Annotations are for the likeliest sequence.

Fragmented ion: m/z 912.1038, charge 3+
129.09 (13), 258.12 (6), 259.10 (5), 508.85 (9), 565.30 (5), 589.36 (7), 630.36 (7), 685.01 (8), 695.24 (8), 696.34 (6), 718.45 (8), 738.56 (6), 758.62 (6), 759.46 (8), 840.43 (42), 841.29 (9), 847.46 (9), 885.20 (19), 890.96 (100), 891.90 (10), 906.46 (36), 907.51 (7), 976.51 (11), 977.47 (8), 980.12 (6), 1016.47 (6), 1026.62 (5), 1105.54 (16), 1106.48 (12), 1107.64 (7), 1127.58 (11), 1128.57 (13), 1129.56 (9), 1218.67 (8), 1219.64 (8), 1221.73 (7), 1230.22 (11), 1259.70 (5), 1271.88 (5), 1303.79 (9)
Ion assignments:
y5	589.36
y6	718.45
y7	847.46
y8	976.51
y9	1105.54
y10	1218.67
y12(2+)	738.56
b6	759.46
b8	1016.47
b8(2+)	508.85
b9(2+)	565.30
b12(2+)	758.62
y1-H2O or y2-H2O(2+)	129.09
y8+i	977.47
y9+i	1106.48
Peptide call: KM(+15.99)QQNIQELEEQLEEEESARQK at M+1
P(correct): 85%
Modifications: oxidation on M2
Molecular formula: C111H185N33O45S
Calculated mass: 2732.2923 Da
Matched intensity: 27%
Residues whose order the peaks leave open: K1-I6, Q7-E8, E11-Q12, S18-K22

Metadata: The sample is from Mus musculus. Enzymatic digestion was performed using trypsin. Fragmentation was carried out by HCD, with Orbitrap Fusion as the instrument. The fragment scans are low resolution (about ±0.5 m/z).